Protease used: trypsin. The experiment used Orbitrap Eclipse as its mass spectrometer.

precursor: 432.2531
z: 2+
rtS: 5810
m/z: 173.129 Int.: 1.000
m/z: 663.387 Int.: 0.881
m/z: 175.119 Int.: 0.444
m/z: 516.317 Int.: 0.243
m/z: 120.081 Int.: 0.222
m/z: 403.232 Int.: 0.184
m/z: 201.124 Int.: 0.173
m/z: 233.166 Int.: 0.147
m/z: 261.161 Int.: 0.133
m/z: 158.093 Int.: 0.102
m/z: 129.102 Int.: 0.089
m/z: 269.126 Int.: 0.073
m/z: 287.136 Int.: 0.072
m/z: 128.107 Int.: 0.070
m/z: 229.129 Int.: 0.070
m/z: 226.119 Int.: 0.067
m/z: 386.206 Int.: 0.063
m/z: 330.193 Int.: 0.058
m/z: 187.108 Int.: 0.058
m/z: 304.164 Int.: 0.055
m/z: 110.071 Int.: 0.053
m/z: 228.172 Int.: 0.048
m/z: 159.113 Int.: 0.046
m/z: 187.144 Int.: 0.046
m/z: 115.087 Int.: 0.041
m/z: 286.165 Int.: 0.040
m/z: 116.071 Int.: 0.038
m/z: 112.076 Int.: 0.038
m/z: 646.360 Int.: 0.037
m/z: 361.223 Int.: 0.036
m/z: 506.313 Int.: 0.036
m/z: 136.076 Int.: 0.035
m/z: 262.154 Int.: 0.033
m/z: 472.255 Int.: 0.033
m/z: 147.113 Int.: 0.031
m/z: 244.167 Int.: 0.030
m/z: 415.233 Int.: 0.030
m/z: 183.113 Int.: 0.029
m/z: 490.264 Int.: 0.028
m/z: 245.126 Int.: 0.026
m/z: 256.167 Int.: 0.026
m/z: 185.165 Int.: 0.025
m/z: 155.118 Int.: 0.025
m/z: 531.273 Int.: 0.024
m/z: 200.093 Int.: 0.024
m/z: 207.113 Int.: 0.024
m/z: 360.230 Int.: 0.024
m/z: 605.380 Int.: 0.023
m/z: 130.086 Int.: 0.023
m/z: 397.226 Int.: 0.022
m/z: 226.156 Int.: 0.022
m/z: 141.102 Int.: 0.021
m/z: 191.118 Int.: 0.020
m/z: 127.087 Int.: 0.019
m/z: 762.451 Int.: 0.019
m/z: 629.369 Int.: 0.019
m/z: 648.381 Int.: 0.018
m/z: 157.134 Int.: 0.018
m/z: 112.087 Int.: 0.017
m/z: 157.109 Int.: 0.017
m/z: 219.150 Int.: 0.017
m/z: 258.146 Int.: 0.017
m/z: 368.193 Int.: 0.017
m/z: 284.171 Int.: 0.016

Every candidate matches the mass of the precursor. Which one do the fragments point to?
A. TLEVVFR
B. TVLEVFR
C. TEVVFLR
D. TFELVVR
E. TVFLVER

E, peptide TVFLVER.

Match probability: 99%
Matched peaks: {"112.087": "imm R-NH3", "120.081": "imm F", "157.109": "y1-H2O+", "158.093": "y1-NH3+", "173.129": "a2+", "175.119": "y1+", "183.113": "b2-H2O+", "201.124": "b2+", "233.166": "FL-CO internal", "261.161": "FL internal", "287.136": "y2-NH3+", "304.164": "y2+", "360.230": "VFL internal", "386.206": "y3-NH3+", "403.232": "y3+", "516.317": "y4+", "646.360": "y5-NH3+", "663.387": "y5+", "762.451": "y6+"}